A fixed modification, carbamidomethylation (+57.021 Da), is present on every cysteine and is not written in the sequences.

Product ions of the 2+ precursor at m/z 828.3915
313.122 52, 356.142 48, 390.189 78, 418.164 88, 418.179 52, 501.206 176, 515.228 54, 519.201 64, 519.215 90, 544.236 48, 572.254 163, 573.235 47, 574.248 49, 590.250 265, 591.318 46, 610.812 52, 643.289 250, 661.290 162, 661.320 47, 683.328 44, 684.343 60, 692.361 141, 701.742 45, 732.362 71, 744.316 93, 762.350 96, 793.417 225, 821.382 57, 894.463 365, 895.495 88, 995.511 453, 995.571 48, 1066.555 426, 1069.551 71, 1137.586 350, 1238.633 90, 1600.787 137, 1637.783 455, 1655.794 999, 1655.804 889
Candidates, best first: {"SSGGETAATTTTNTASAK": "near certain"}
Modifications: none | Calculated mass: 1654.7646 Da | Bond coverage: 9 of 17 | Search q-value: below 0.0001
Fragment ions:
418.164: b5
501.206: b6-H2O
519.201: b6
590.250: b7
591.318: y6
610.812: y13-H2O++
661.290: b8
684.343: y14++
692.361: y7
732.362: y16-H2O++
744.316: b9-H2O
762.350: b9
793.417: y8
894.463: y9
995.511: y10
1066.555: y11
1137.586: y12
1238.633: y13
1655.794: prec

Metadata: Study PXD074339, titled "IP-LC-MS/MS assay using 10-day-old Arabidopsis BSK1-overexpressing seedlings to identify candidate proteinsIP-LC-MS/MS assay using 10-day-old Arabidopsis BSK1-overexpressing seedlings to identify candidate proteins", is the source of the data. Material from Arabidopsis thaliana was analysed. Sample details: material: seedlings; time: 10 days; extract: anti-GFP immunoprecipitation. Proteins were subjected to digestion with trypsin. Run on timsTOF Pro, fragmented with CID.